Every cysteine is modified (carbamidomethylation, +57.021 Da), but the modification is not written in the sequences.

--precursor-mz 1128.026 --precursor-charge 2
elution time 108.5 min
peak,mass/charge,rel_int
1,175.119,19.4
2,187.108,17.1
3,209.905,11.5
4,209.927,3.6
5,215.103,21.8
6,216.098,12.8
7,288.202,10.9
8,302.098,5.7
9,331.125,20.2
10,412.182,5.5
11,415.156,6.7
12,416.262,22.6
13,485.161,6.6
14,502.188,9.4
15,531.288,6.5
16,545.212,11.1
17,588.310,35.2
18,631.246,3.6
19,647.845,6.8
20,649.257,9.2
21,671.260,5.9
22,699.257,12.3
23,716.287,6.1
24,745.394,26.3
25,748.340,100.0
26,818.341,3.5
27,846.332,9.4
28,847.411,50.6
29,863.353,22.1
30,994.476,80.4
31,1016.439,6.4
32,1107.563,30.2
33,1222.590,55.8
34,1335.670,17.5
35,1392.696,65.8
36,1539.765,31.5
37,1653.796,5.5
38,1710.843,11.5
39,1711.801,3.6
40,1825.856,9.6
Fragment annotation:
175.119 → y1 +R
288.202 → y2 +I
416.262 → y3 +Q
531.288 → y4 +D
588.310 → y5 +G
748.340 → y6 +C
847.411 → y7 +V
994.476 → y8 +F
1107.563 → y9 +I
1222.590 → y10 +D
1335.670 → y11 +L
1392.696 → y12 +G
1539.765 → y13 +F
1653.796 → y14 +N
1710.843 → y15 +G
1825.856 → y16 +D
215.103 → b2 +DV
716.287 → b7
863.353 → b8 +F
412.182 → b4-H2O
699.257 → b7-NH3
846.332 → b8-NH3
1016.439 → b10-NH3
187.108 → a2
216.098 → int(SQ)
331.125 → int(SQD)
415.156 → int(QDGN)
Sequences that fit:
1. DVSQDGNFGLDIFVCGDQIR (confidence 99%)
Chemical formula: C96H147N27O34S; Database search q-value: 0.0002; Precursor neutral mass: 2254.037 Da; Order not shown by the fragments: D1-V2, S3-Q4

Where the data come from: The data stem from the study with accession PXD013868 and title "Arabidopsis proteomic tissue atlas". Taxon: Arabidopsis thaliana. Experimental condition: strain: Columbia-0; genotype: wild type. Proteolysis: trypsin. Precursors were fragmented using HCD; instrument: Q Exactive HF.